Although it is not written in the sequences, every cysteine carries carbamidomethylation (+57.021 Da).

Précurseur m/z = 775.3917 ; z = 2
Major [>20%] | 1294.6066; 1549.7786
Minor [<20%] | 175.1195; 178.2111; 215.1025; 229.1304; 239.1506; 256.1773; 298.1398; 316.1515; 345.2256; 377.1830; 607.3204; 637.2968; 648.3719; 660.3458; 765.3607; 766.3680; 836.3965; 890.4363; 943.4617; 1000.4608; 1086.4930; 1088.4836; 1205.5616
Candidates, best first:
* VRPSGYPADFDVAR - high, 90%
Modified residues: none
Calculated mass: 1548.7685 Da
Explained intensity: 80%
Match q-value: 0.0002
From protein: Lysosomal alpha-glucosidase-like (LOC113497839, A0A7E5VYM3)
Species: Trichoplusia ni
Residues whose order the peaks leave open: V1-R2, P3-Y6, P7-D9, F10-D11, V12-A13
Matched peaks: precursor 1549.78, y12 1294.61, b11 1205.56, y3 345.23, y5 607.32, b2-17 239.15, b9 943.46, y8 890.44, b2 256.18, y1 175.12, b6 660.35, y2-17 229.13

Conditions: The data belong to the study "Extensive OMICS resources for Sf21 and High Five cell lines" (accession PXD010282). Species in the dataset: Spodoptera frugiperda and Trichoplusia ni. Proteogenomic resource study building genome assemblies and gene predictions for the insect cell lines Sf21 (Spodoptera frugiperda) and High Five (Trichoplusia ni). Deep proteomes of each cell line were acquired to validate predicted genes; there is no experimental treatment. Recorded for this sample: strain: High Five; material: cells; extract: tryptic peptides, high pH reversed-phase prefractionated; method: MaxQuant Andromeda peak list, HCD FTMS. Peptides were generated by digestion with trypsin. These are deconvoluted peaks, so an ion of higher charge, the precursor included, can appear at its 1+ m/z.